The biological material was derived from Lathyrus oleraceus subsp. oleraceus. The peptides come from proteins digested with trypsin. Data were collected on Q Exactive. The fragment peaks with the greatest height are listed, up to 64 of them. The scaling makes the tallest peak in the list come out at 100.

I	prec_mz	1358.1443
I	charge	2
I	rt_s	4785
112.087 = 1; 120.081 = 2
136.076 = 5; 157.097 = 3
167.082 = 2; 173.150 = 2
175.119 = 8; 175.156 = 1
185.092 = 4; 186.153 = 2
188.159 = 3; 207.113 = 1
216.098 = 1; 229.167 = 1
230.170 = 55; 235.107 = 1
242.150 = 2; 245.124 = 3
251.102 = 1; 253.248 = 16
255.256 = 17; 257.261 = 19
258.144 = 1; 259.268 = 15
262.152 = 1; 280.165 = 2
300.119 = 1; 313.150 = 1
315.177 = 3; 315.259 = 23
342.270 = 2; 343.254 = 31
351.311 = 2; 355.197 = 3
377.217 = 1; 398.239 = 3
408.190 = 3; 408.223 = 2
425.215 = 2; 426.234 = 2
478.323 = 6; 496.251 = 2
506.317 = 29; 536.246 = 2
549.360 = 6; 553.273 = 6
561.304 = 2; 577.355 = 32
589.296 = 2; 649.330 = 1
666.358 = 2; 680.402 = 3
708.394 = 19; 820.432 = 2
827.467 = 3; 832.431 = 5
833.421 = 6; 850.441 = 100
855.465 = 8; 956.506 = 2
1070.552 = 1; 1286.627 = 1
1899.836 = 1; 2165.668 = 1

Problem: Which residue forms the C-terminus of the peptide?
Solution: R (arginine).

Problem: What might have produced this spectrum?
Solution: [TMT6plex]-IYAMFTNTDESTFDPSIGAYSR, 99%

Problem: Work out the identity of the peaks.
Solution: 112.087 is R-NH3 immonium, 120.081 is F immonium, 136.076 is Y immonium, 157.097 is internal-PS-CO, 167.082 is internal-PS-H2O, 175.119 is y1, 185.092 is internal-PS, 207.113 is internal-YA-CO, 216.098 is internal-TN, 230.170 is tag ion, 235.107 is internal-YA, 242.150 is internal-IGA, 245.124 is y2-NH3, 251.102 is internal-YS, 258.144 is internal-SIG, 262.152 is y2, 300.119 is internal-DPS, 315.259 is a1, 343.254 is b1, 355.197 is internal-PSIG, 408.190 is y3-NH3, 425.215 is y3, 426.234 is internal-PSIGA, 478.323 is a2, 496.251 is y4, 506.317 is b2, 536.246 is y5-NH3, 549.360 is a3, 553.273 is y5, 577.355 is b3, 589.296 is internal-PSIGAY, 649.330 is y6-NH3, 666.358 is y6, 680.402 is a4, 708.394 is b4, 827.467 is a5, 832.431 is y8-H2O, 833.421 is y8-NH3, 850.441 is y8, 855.465 is b5, 956.506 is b6, 1070.552 is b7, 1286.627 is b9

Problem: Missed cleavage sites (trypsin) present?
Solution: No missed sites.

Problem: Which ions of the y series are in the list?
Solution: y1, y2, y3, y4, y5, y6 and y8.